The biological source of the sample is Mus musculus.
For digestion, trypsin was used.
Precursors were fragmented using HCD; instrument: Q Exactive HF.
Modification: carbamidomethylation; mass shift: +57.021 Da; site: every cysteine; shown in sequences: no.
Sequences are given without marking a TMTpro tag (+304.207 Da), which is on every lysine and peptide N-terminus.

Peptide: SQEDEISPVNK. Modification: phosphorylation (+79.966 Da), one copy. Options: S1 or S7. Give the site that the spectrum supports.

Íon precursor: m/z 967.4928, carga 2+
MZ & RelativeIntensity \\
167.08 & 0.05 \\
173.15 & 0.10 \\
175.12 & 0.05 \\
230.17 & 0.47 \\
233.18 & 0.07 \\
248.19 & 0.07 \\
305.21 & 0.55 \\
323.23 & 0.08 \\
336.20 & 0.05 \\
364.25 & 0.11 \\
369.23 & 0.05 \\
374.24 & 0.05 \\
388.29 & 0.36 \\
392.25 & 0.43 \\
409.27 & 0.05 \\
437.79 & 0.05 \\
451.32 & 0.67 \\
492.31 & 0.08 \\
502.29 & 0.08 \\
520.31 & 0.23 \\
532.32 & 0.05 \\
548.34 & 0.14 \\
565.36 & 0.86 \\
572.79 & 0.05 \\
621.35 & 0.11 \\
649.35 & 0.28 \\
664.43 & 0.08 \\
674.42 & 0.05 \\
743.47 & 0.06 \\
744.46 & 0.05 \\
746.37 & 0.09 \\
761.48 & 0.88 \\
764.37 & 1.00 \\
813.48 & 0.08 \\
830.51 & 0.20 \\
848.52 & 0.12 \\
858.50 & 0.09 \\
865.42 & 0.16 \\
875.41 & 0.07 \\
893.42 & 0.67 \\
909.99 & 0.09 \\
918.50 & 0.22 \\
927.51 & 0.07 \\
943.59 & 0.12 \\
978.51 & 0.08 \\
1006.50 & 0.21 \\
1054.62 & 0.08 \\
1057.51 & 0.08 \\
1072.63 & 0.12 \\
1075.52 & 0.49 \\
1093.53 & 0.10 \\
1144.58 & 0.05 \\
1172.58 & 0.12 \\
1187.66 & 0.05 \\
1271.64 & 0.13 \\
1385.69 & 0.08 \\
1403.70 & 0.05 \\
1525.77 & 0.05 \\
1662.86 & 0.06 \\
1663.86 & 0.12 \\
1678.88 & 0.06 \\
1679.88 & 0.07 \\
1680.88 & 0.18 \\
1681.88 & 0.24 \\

Site = S7; peptide = SQEDEIS(+79.97)PVNK. Take b1+ at 392.25, b4+ at 764.37 and b5+ at 893.42: this evidence fits S7 and not S1.

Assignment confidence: confident
Peak annotations: b4+ 764.37 | y4+ 761.48 | y2+ 565.36 | y1+ 451.32 | b5+ 893.42 | tag ion 305.21 | b7-H3PO4+ 1075.52 | b1+ 392.25 | b3+ 649.35 | b2+ 520.31 | precursor-H3PO4++ 918.50 | b6+ 1006.50 | y5-H3PO4+ 830.51 | a5+ 865.42 | y2-NH3+ 548.34 | b9-H3PO4+ 1271.64 | b8-H3PO4+ 1172.58 | y6-H3PO4+ 943.59 | y7-H3PO4+ 1072.63 | a1+ 364.25 | a3+ 621.35 | b4-H2O+ 746.37 | b2-H2O+ 502.29 | a6+ 978.51 | y3+ 664.43 | b10-H3PO4+ 1385.69 | a2+ 492.31 | b5-H2O+ 875.41 | y4-H2O+ 743.47 | y4-NH3+ 744.46 | y8-H3PO4+ 1187.66